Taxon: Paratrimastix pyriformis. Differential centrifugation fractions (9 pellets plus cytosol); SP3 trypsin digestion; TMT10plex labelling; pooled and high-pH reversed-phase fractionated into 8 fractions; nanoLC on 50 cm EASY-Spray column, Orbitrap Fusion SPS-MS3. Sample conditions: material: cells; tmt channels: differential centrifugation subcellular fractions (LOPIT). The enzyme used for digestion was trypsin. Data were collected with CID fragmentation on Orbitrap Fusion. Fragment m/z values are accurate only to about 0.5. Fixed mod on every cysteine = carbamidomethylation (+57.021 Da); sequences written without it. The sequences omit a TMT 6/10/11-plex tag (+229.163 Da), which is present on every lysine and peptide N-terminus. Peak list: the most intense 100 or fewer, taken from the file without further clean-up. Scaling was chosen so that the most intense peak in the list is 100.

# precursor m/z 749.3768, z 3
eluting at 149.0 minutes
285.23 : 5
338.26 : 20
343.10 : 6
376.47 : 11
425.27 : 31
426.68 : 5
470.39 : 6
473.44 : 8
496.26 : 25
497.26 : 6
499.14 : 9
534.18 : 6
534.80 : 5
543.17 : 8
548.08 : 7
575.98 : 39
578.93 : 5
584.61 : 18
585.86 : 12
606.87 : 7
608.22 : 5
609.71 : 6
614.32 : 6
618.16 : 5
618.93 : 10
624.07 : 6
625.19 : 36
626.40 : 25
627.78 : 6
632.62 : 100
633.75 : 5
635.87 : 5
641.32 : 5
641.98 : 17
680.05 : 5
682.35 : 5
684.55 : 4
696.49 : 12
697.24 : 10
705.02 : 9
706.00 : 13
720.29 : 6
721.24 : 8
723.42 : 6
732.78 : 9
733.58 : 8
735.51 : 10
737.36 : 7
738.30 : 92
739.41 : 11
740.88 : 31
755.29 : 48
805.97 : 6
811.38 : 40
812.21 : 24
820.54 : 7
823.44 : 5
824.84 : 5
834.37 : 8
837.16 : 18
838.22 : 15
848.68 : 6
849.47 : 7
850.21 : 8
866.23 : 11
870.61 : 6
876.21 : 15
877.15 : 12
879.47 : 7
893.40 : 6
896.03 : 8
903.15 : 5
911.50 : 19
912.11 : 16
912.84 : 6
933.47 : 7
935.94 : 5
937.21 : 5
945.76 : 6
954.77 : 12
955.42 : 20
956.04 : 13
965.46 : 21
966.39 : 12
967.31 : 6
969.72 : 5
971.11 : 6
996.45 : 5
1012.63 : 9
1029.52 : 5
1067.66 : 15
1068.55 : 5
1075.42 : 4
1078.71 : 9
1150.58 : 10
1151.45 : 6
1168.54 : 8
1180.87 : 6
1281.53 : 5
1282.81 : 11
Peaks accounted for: 632.62 (b9-H2O 2+); 738.30 (y6); 755.29 (b11 2+); 811.38 (b12 2+); 575.98 (b8-H2O 2+); 625.19 (y5); 425.27 (y3); 496.26 (y4); 965.46 (y8); 955.42 (b15 2+); 338.26 (y2); 911.50 (b14 2+); 584.61 (b8 2+); 1067.66 (b7); 876.21 (b13 2+); 696.49 (b10-H2O 2+); 966.39 (y8 isotope); 739.41 (y6 isotope); 1150.58 (b8-H2O); 1078.71 (y9); 850.21 (y14 2+); 1168.54 (b8); 849.47 (b5); 497.26 (y4 isotope); 1151.45 (b8-H2O isotope); 1281.53 (b9); 1068.55 (b7 isotope); 641.32 (b9 2+); 996.45 (b6)
Peptide matches:
1. GTCWDFATIQVLEASYR 0.99
Mods: only the fixed ones; Molecular formula: C98[13C]4H153N24[15N]O30S; Monoisotopic mass: 2245.1040 Da; Explained intensity: 52%; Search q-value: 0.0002; Source protein: Hect e3 ubiquitin (PAPYR_5914, A0ABQ8UIW6); Protein's organism: Paratrimastix pyriformis; Observed mass: 2245.109 Da